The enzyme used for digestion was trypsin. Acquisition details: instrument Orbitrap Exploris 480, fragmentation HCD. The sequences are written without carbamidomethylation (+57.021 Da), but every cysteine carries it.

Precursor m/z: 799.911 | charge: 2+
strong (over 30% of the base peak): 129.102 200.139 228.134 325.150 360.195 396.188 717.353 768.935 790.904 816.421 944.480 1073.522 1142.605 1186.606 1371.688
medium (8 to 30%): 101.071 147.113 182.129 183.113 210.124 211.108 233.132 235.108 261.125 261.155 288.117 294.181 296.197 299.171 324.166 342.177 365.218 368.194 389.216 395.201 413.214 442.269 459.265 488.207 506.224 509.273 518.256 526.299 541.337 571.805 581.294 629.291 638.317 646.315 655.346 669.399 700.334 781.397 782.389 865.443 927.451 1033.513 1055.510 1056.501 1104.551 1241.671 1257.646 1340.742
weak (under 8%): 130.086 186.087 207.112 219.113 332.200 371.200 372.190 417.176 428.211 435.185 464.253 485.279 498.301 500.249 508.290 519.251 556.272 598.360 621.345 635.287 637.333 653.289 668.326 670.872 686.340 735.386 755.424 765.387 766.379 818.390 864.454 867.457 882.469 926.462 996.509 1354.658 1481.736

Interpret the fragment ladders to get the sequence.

Given a precursor m/z of 799.911 and a charge of 2+, the neutral mass equals 1597.807 Da.

We read the y series from the C-terminus, starting from water plus a proton (19.018):
y1 147.113: +128.095 = K
y2 261.155: +114.042 = N
y3 389.216: +128.061 = Q
y4 518.256: +129.040 = E
y5 646.315: +128.059 = Q
y6 717.353: +71.038 = A
y7 816.421: +99.068 = V
y8 944.480: +128.059 = Q
y9 1073.522: +129.042 = E
y10 1186.606: +113.084 = L/I
y11 1257.646: +71.040 = A
y12 1371.688: +114.042 = N
The last y ion falls 227.13 short of MH+, which corresponds to a mass that would fit A + R, or L/I + N, or Q + V

b ions, from the N-terminus, starting at a proton (1.007):
b2 228.134: +227.127 = a mass that would fit A + R, or L/I + N, or Q + V
b3 342.177: +114.043 = N
b4 413.214: +71.037 = A
b5 526.299: +113.085 = L/I
b6 655.346: +129.047 = E
b8 882.469: +227.123 = a mass that would fit A + R, or L/I + N, or Q + V

Result: [227.127]NALEQVAQEQNK, incomplete where a mass is shown. L = Leu or Ile.

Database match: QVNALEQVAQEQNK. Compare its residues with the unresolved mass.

The gap of 227.127 is QV, calculated 227.127.
The peptide's calculated mass is 1597.806 Da.

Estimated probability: 0.99
Fragment annotation:
* 101.071 = a1
* 129.102 = y1-18
* 130.086 = y1-17
* 147.113 = y1
* 186.087 = NA internal
* 200.139 = a2
* 210.124 = b2-18
* 211.108 = b2-17
* 228.134 = b2
* 261.155 = y2
* 299.171 = NAL internal
* 324.166 = b3-18
* 325.150 = b3-17
* 342.177 = b3
* 372.190 = y3-17
* 389.216 = y3
* 395.201 = b4-18
* 396.188 = b4-17
* 413.214 = b4
* 428.211 = NALE internal
* 498.301 = a5
* 500.249 = y4-18
* 508.290 = b5-18
* 509.273 = b5-17
* 518.256 = y4
* 526.299 = b5
* 629.291 = y5-17
* 637.333 = b6-18
* 638.317 = b6-17
* 646.315 = y5
* 655.346 = b6
* 686.340 = y12^2
* 717.353 = y6
* 765.387 = b7-18
* 766.379 = b7-17
* 790.904 = parent-18^2
* 816.421 = y7
* 864.454 = b8-18
* 865.443 = b8-17
* 882.469 = b8
* 926.462 = y8-18
* 927.451 = y8-17
* 944.480 = y8
* 1055.510 = y9-18
* 1056.501 = y9-17
* 1073.522 = y9
* 1186.606 = y10
* 1257.646 = y11
* 1354.658 = y12-17
* 1371.688 = y12